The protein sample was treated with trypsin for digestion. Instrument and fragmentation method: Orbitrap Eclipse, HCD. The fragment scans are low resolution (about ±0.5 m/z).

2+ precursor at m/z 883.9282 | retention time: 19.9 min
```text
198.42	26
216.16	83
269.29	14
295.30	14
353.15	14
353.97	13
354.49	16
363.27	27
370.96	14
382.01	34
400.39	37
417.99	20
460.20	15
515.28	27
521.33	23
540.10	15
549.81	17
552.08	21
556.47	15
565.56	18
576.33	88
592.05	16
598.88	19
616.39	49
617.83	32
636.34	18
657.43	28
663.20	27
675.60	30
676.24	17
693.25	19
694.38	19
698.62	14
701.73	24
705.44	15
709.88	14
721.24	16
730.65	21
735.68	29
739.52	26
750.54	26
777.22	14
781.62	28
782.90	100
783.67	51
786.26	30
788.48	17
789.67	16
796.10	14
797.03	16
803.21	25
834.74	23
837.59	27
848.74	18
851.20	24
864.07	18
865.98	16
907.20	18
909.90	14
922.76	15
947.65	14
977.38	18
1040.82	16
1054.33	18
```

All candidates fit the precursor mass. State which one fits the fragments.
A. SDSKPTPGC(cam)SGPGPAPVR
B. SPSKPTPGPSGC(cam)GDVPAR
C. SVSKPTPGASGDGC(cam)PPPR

It is A, SDSKPTPGC(cam)SGPGPAPVR. Looking at matched b and y ions, we get 15 for A, 4 for B and 1 for C.

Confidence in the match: confident
What each peak is:
  400.39 b4-H2O
  515.28 b5
  521.33 y5-H2O
  576.33 y12²⁺
  616.39 b6
  675.60 y14²⁺ or y7-H2O
  739.52 y15²⁺
  750.54 y8
  782.90 y16²⁺
  837.59 y9